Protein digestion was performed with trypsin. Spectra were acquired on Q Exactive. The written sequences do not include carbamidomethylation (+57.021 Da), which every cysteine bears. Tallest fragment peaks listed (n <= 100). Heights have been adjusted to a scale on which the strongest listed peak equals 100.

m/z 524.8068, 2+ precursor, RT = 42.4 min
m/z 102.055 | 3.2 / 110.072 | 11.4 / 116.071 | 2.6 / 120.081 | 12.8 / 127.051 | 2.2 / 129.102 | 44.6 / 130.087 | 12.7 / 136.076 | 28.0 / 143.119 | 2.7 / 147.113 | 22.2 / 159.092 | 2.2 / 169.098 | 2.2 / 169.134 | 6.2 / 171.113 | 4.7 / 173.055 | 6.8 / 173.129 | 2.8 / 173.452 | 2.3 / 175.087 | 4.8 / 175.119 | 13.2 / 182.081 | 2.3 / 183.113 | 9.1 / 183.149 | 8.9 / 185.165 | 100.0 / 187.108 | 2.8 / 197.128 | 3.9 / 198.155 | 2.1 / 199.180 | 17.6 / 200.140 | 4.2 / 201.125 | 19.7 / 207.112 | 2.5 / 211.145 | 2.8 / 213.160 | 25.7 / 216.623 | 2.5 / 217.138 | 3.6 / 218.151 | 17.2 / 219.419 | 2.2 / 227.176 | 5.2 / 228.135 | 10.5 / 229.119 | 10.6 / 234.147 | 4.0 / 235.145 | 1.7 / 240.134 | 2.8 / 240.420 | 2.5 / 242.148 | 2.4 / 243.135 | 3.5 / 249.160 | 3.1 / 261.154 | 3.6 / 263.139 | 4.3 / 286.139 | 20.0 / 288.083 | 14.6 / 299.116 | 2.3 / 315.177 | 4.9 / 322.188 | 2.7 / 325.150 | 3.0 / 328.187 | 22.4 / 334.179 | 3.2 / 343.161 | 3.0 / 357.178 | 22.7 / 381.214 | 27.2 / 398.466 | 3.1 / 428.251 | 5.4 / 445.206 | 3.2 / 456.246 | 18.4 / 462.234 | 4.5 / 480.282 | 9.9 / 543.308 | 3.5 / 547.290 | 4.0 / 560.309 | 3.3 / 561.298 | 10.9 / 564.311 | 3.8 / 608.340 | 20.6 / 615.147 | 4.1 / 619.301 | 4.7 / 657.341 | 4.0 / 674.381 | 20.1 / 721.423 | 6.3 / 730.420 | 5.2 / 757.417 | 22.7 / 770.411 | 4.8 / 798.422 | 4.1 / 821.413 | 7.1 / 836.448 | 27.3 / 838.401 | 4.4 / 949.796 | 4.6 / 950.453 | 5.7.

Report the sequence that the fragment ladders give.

For precursor m/z 524.8068 and charge 2+: neutral mass 1047.599 Da.

y series (read from the C-terminus; start 19.018, water plus a proton):
y1 147.113: +128.095 = K
y2 218.151: +71.038 = A
y3 381.214: +163.063 = Y
y4 480.282: +99.068 = V
y? 608.340: +128.058 = a gap that fits Q, or A + G (order open)
y? 721.423: +113.083 = L/I
y? 836.448: +115.025 = D
Between the last y ion and the whole peptide (MH+): 212.16 = a gap that fits L/I + V (order open)

The b-ion series, read from the N-terminus, with a start of 1.007 (one proton):
b2 213.160: +212.153 = a gap that fits L/I + V (order open)
b3 328.187: +115.027 = D

Combined: <212.153>DL<128.058>VYAK. These steps give only the mass of each gap. Read L as L or I.

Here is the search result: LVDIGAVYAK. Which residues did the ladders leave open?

The gap of 212.153 is LV, calculated 212.152.
The gap of 128.058 is GA, calculated 128.059.
Its calculated mass is 1047.596 Da, and the precursor gives 1047.599.

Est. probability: 0.99
Peak identities: a2 185.165; y1-H2O 129.102; Y immonium 136.076; y8 836.448; y3 381.214; b2 213.160; int(DIGA) 357.178; b3 328.187; y1 147.113; y6 608.340; int(DIG) 286.139; y2-NH3 201.125; y2 218.151; y1-NH3 130.087; int(DI) 229.119; int(GAV) 228.135; y4 480.282; y7 721.423; int(IG) 171.113; int(VY) 263.139; y2-H2O 200.140; int(IG-CO) 143.119; int(IGA) 242.148; int(VY-CO) 235.145
Likely interfering peptide: LLM[Oxidation]LVESAR, 2+, precursor 524.30. Ions: y1 175.119; b2 227.176; y4 462.234; y5 561.298; y6 674.381; y7 821.413